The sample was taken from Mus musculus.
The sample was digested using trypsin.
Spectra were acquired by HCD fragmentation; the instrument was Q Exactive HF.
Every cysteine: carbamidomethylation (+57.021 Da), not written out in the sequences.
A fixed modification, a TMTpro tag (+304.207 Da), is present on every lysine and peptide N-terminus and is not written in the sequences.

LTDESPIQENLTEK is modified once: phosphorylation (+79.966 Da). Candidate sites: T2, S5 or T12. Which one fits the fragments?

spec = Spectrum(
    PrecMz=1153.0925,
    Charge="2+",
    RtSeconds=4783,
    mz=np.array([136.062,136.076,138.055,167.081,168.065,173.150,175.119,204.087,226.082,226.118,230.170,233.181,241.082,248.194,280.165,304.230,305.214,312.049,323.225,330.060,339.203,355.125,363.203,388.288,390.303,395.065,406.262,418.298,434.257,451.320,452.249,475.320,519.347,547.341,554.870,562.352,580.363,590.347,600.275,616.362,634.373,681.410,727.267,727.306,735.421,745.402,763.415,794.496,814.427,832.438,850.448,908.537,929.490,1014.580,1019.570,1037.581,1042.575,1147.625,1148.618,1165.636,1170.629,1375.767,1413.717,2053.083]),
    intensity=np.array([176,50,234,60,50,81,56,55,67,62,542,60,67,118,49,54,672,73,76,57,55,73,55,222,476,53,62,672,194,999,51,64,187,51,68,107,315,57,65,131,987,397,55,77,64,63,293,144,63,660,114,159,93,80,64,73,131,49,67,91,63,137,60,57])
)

The answer is S5, corresponding to LTDES(ph)PIQENLTEK. The ions b2 at 519.347, b3 at 634.373 and b4 at 763.415 fit S5 and not T2. The signal assigned to y3 at 681.410, y4 at 794.496 and y5 at 908.537 is compatible with S5 and not with T12.

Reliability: 99%
What each peak is:
intact tag	305.21
int PIQ	339.20
a1	390.30
b1	418.30
y1	451.32
b2	519.35
y2-H2O	562.35
y2	580.36
b3-H2O	616.36
b3	634.37
y3	681.41
a4	735.42
b4-H2O	745.40
b4	763.42
y4	794.50
b5-H3PO4	832.44
y5	908.54
b6-H3PO4	929.49
y6-H2O	1019.57
y6	1037.58
b7-H3PO4	1042.58
y7-H2O	1147.63
y7-NH3	1148.62
y7	1165.64
b8-H3PO4	1170.63
y9	1375.77
b10-H3PO4	1413.72